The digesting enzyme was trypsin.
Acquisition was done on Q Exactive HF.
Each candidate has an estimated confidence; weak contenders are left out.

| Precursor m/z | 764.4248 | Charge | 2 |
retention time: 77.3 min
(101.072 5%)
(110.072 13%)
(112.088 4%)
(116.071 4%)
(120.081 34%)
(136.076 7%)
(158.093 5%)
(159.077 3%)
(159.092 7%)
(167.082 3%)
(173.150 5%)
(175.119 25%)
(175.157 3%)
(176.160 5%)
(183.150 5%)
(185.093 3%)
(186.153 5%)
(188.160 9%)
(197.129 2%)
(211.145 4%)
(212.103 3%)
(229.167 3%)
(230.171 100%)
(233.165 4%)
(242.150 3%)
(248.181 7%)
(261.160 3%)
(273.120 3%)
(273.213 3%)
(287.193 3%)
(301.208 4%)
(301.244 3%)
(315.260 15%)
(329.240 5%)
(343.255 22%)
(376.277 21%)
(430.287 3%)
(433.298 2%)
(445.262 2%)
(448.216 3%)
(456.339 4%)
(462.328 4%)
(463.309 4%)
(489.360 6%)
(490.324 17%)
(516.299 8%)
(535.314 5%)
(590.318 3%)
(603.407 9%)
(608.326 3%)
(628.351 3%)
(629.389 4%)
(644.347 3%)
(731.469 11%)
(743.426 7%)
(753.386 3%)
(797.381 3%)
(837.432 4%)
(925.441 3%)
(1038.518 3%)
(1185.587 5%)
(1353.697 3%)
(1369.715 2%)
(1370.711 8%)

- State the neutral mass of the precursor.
  1526.835 Da, the result of (m/z minus 1.00728) times 2.

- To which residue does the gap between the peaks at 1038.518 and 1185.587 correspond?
  Measured gap 147.069 versus residue mass 147.068: a match to phenylalanine (F).

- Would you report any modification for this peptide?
  Yes - a TMT 6/10/11-plex tag on the N-terminus.

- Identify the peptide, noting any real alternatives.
  1) [+229.1629]-LFLQFTTGTDR (confidence 99%)

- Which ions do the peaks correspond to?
  101.072 = imm(Q), 112.088 = imm(R-NH3), 120.081 = imm(F), 158.093 = y1-NH3, 175.119 = y1, 230.171 = intact tag, 273.120 = y2-NH3, 315.260 = a1, 343.255 = b1, 448.216 = y4, 462.328 = a2, 490.324 = b2, 603.407 = b3, 731.469 = b4, 797.381 = y7, 925.441 = y8, 1038.518 = y9, 1185.587 = y10

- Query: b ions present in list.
  b1, b2, b3 and b4.

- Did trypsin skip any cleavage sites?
  Missed cleavages: none.

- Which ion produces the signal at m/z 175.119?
  The peak at m/z 175.119 is assigned to y1, which represents the last residue (R), charge 1+.

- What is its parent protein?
  Ubiquitin-protein ligase E3A (Ube3a, O08759), residues 799 to 809.